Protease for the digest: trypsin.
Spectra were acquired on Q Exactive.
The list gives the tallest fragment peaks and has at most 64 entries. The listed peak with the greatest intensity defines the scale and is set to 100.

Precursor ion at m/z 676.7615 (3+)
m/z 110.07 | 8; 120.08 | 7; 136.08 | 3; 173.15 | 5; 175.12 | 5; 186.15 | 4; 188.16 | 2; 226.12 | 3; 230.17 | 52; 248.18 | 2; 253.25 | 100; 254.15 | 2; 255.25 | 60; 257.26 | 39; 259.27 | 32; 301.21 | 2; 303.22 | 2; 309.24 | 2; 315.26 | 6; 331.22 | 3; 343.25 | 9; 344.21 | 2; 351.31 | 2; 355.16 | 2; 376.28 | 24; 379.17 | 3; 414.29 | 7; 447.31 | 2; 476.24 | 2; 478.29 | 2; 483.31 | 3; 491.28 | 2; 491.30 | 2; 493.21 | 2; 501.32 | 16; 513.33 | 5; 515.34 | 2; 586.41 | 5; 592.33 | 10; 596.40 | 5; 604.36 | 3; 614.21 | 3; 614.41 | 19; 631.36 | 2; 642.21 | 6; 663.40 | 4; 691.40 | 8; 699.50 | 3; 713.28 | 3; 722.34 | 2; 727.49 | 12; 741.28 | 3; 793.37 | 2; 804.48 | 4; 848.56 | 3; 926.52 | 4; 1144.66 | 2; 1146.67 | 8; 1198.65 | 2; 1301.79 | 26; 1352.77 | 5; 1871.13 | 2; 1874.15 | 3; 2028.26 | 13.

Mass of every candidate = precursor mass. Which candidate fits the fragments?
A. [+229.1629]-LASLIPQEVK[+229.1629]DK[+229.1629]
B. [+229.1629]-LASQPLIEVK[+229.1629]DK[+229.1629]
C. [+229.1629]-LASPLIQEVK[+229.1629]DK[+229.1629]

A; [+229.1629]-LASLIPQEVK[+229.1629]DK[+229.1629].

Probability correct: 0.99
What each peak is: 376.28: y1, 491.30: y2, 848.56: y3, 1301.79: y7, 343.25: b1, 414.29: b2, 501.32: b3, 614.41: b4, 727.49: b5, 483.31: b3-H2O, 596.40: b4-H2O, 315.26: a1, 586.41: a4, 699.50: a5, 2028.26: precursor, 355.16: PQE internal, 926.52: PQEVK[+229.1629]D internal, 230.17: cleaved tag